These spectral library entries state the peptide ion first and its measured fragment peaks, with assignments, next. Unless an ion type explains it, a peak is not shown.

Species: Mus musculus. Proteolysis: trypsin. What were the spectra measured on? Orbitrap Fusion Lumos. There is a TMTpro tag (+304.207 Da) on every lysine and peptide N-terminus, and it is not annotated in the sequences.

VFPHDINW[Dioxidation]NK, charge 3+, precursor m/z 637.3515
1125.587 <86> y6, 1010.556 <95> y5, 900.490 <984> b5, 897.474 <277> y4, 785.463 <265> b4
783.430 <153> y3, 757.468 <152> a4, 648.406 <80> b3, 565.362 <187> y2, 551.351 <999> b2
451.320 <739> y1, 404.283 <552> b1, 376.288 <117> a1, 350.146 <222> int PHD, 305.214 <438> cleaved tag
120.081 <173> imm. F, 110.071 <588> imm. H
Estimated confidence: highly likely